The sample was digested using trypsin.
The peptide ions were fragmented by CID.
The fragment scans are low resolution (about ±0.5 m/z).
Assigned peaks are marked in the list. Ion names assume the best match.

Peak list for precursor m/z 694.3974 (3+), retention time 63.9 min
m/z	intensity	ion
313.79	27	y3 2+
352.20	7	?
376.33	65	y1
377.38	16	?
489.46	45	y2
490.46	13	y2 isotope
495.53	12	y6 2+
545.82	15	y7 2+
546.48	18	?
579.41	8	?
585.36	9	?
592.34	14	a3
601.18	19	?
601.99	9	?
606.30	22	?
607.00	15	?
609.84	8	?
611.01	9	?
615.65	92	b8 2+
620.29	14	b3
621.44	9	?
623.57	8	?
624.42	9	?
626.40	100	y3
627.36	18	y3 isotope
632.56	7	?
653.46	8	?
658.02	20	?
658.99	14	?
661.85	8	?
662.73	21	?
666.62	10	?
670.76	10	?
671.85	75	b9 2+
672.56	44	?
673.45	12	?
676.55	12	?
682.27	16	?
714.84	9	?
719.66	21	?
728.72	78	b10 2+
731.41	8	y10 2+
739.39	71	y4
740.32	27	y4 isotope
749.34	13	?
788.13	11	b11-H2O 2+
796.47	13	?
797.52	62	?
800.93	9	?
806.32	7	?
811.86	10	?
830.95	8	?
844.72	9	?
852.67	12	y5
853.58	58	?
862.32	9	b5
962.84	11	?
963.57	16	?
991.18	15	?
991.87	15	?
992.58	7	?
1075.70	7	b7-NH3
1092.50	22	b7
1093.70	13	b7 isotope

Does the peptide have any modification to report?
Yep: a TMT 6/10/11-plex tag on the N-terminus and a TMT 6/10/11-plex tag on K13.

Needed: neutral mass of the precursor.
2080.170 Da. Working: subtract the proton mass 1.00728 from the m/z, then multiply by 3.

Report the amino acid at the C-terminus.
K, lysine.

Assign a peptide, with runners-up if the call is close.
[TMT6plex]-FQDIEETHLIHIK[TMT6plex] - 99%

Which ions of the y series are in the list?
y1, y2, y3, y4, y5, y6, y7 and y10.

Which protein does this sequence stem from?
F-BAR domain only protein 2 (FCHO2, Q0JRZ9, Homo sapiens), residues 202 to 214; it is shared, with other genes numbering 1.

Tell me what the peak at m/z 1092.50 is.
m/z 1092.50 is identified as b7, representing the first 7 residues (FQDIEET), charge 1+.